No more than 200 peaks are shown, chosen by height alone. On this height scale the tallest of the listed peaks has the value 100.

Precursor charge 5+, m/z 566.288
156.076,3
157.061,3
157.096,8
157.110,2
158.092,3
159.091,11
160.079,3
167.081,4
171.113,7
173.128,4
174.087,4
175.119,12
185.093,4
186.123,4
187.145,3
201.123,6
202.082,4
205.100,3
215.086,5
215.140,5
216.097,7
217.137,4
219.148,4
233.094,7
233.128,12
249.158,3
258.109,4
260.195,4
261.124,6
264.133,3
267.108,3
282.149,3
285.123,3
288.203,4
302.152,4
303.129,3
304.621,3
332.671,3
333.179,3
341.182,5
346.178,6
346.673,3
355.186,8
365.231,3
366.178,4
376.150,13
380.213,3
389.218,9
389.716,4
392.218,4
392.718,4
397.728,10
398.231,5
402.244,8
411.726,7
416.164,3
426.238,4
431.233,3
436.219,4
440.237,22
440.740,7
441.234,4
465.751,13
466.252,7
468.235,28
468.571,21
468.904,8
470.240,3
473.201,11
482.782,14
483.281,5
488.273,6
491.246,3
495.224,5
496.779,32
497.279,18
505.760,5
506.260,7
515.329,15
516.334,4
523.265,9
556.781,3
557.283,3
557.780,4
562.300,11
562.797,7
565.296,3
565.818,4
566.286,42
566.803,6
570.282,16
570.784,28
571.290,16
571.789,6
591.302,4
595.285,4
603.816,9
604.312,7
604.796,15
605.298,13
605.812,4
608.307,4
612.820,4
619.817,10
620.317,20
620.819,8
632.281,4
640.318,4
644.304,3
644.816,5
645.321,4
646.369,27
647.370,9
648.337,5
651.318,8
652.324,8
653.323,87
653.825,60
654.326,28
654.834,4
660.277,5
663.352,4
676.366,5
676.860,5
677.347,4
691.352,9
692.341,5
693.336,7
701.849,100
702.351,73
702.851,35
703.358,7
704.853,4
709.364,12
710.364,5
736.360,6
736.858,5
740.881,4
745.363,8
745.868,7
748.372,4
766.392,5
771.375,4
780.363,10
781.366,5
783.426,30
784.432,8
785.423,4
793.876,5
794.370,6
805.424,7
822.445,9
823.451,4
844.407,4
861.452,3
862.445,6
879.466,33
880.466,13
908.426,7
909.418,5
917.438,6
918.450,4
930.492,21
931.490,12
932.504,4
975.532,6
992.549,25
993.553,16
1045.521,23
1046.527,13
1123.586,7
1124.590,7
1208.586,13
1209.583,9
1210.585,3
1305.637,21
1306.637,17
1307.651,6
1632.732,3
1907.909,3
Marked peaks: y1 (175.119); y2 (288.203); y3 (402.244); y4 (515.329); y5 (646.369); y6 (783.426); y6(2+) (392.218); y7 (930.492); y7(2+) (465.751); y8 (1045.521); y8(2+) (523.265); y9 (1208.586); y9(2+) (604.796); y10 (1305.637); y10(2+) (653.323); y11(2+) (701.849); y11(3+) (468.235); y12(2+) (745.363); b9 (992.549); b9(2+) (496.779); b10 (1123.586); b10(2+) (562.300); b11(2+) (612.820); y1-H2O (157.110); y1-NH3 (158.092); y11-NH3(2+) (693.336); y12-H2O(2+) (736.360); y13-NH3(2+) (793.876); b9-NH3 (975.532); b11-H2O(2+) (603.816); b13-NH3(2+) (704.853); prec(5+) (566.286); int GV (157.096); int SP-H2O (167.081); int IG (171.113); int NS-CO (174.087); int SP (185.093); int TI-CO (187.145); int NS (202.082); int MT-CO (205.100); int MT-H2O (215.086); int TI (215.140); int NT (216.097); int MT (233.094); int PY-CO (233.128); int PY (261.124); int HE (267.108); int TNS (303.129); int PYD (376.150); int PPYD (473.201); int PYDFH (660.277); y7(2+) iso1 (466.252); y11(3+) iso1 (468.571); y11(3+) iso2 (468.904); b9(2+) iso1 (497.279); y4 iso1 (516.334); b10(2+) iso1 (562.797); b11-H2O(2+) iso1 (604.312); y9(2+) iso1 (605.298); y5 iso1 (647.370); y10(2+) iso1 (653.825); y10(2+) iso2 (654.326); y10(2+) iso3 (654.834); y11(2+) iso1 (702.351); y11(2+) iso2 (702.851); y11(2+) iso3 (703.358); y12-H2O(2+) iso1 (736.858); y12(2+) iso1 (745.868); y6 iso1 (784.432); y7 iso1 (931.490); b9 iso1 (993.553); y8 iso1 (1046.527); b10 iso1 (1124.590); y9 iso1 (1209.583); y9 iso2 (1210.585); y10 iso1 (1306.637); y10 iso2 (1307.651)
ID: KLHENTIGVMTNSPPYDFHMLNLR (high, 99%)
Calculated mass: 2826.3945 Da; Explained intensity: 64%; Backbone bonds with an ion: 15 of 23; Order not fixed by the main ion series: K1-V9

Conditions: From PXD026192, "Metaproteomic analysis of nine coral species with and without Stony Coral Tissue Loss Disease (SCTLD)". The sample: organism: Meandrina meandrites; material: coral nubbin (tissue with skeleton). The protease here was trypsin. For these measurements the instrument was Orbitrap Fusion Lumos.